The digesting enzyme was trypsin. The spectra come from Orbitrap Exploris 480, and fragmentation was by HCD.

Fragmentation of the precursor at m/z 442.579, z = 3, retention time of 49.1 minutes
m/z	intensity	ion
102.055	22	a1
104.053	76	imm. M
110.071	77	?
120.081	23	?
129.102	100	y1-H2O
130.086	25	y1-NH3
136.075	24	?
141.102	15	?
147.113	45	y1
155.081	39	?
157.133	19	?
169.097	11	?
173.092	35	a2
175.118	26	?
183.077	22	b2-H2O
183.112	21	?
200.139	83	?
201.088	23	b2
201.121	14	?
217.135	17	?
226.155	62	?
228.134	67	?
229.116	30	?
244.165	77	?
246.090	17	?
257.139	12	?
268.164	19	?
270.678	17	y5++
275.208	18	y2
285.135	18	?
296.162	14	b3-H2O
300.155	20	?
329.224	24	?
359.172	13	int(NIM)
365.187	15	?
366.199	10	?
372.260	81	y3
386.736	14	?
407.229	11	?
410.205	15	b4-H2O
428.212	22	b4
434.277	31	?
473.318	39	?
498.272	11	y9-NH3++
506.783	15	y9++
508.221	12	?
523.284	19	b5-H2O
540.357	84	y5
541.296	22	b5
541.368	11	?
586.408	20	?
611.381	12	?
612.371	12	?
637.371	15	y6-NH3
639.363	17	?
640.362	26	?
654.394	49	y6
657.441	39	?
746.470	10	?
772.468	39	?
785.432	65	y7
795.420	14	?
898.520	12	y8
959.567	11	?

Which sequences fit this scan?
1. EAINIMNPAPKK (confidence 0.99)

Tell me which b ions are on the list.
b2, b4 and b5.

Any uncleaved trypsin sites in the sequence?
Count: 1. Location: after K11.

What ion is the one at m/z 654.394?
That peak, m/z 654.394, is y6: the last 6 residues (NPAPKK), charge 1+.